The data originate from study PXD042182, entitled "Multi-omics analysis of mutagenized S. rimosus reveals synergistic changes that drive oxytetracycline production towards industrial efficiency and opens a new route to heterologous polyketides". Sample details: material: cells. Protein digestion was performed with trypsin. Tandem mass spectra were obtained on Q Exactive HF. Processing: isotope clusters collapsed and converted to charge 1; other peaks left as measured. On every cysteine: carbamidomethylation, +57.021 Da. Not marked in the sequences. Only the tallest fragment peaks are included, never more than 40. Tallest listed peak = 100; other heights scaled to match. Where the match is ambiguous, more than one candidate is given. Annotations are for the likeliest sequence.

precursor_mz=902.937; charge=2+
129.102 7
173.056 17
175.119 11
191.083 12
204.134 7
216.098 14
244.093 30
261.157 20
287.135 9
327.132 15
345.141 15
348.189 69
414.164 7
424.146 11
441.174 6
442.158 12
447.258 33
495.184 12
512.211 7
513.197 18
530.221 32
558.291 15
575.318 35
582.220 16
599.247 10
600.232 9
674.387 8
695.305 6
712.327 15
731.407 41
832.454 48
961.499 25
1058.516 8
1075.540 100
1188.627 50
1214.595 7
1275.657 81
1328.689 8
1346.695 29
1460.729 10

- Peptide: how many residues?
  Its length is 19 residues.

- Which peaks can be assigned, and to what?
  {"y1-H2O": 129.102, "b2": 173.056, "y2": 204.134, "a3": 216.098, "b3": 244.093, "y3": 261.157, "internal ATN": 287.135, "b4-H2O": 327.132, "b4": 345.141, "y4": 348.189, "b5-H2O": 441.174, "b5-NH3": 442.158, "y5": 447.258, "b6-H2O": 512.211, "b6-NH3": 513.197, "b6": 530.221, "y6-NH3": 558.291, "y6": 575.318, "b7-H2O": 599.247, "b7-NH3": 600.232, "y7": 674.387, "b8-H2O": 712.327, "y8": 731.407, "y9": 832.454, "y10": 961.499, "y11-NH3": 1058.516, "y11": 1075.540, "y12": 1188.627, "y13": 1275.657, "y14-H2O": 1328.689, "y14": 1346.695, "y15": 1460.729}

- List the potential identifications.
  DGATNASINETGVQVSGGK
Match confidence: firm, 99%
Also possible: none in contention

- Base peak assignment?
  At m/z 1075.540: y11, corresponding to the last 11 residues (NETGVQVSGGK), charge 1+.

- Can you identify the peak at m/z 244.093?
  The ion at m/z 244.093 is b3, corresponding to the first 3 residues (DGA), charge 1+.

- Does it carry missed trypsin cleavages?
  No missed sites.

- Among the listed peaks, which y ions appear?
  y2, y3, y4, y5, y6, y7, y8, y9, y10, y11, y12, y13, y14 and y15.